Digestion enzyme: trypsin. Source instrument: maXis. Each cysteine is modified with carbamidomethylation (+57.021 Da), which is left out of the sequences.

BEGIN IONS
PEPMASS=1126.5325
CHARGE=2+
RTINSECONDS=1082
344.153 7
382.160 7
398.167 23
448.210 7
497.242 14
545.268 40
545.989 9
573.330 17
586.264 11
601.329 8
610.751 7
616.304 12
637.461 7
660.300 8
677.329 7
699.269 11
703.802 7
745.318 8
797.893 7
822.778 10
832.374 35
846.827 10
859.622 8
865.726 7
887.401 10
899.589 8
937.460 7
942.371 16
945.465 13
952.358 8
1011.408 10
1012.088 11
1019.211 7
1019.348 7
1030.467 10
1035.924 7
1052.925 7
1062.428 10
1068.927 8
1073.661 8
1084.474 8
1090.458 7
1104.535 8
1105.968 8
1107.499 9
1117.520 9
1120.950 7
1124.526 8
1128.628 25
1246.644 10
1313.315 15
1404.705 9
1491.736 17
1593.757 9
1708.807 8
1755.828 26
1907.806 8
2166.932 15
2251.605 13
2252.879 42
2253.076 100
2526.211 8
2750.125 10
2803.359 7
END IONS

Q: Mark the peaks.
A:
y(4): 448.210
y(5): 545.268
y(6): 616.304
y(8): 832.374
y(9): 945.465
y(12): 1246.644
y(14): 1404.705
y(15): 1491.736
y(17): 1755.828
b(3): 398.167
b(4): 497.242
b(5): 660.300
b(10): 1107.499
b(8)-H2O: 887.401
p-H2O^2+: 1117.520

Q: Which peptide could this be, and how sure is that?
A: YYAVYTSGTTSLLSEAPGSER (prob. 99%)

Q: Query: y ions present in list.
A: y4, y5, y6, y8, y9, y12, y14, y15 and y17.